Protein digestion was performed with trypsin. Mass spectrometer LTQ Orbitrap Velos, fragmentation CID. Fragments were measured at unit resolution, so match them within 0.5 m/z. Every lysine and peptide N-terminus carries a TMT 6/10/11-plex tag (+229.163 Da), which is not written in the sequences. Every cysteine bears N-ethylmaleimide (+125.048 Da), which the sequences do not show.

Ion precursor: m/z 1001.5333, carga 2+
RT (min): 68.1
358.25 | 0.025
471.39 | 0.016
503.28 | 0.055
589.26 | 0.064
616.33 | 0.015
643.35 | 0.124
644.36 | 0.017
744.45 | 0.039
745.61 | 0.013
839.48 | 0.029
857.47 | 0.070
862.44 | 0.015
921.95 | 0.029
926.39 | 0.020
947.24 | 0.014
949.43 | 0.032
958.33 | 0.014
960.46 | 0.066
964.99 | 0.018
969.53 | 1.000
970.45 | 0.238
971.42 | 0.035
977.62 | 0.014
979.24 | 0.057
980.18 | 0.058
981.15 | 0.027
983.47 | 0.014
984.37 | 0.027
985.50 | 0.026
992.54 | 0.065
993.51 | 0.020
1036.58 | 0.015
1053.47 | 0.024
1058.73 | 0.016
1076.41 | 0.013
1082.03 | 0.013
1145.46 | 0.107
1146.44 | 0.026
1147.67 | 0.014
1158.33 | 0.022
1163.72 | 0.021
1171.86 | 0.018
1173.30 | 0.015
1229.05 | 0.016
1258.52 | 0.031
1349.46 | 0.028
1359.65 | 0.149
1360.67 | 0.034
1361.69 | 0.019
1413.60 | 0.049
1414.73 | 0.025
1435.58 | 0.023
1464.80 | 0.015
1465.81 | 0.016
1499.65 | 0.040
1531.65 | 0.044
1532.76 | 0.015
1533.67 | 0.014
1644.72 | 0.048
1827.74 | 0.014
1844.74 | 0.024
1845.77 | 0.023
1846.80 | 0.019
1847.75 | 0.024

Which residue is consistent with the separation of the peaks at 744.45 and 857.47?
For a gap of 113.02, the match is leucine or isoleucine (L/I), with residue mass 113.08.

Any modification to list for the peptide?
No, nothing to report.

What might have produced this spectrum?
QIGDTLPVSCTISASR, probability 0.99

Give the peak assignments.
949.43 = y8; 1145.46 = y10; 1258.52 = y11; 1359.65 = y12; 1531.65 = y14; 1644.72 = y15; 358.25 = b1; 643.35 = b4; 744.45 = b5; 857.47 = b6; 1053.47 = b8; 839.48 = b6-H2O; 992.54 = p-H2O²⁺; 644.36 = b4 13C; 745.61 = b5 13C; 1146.44 = y10 13C; 1360.67 = y12 13C; 1532.76 = y14 13C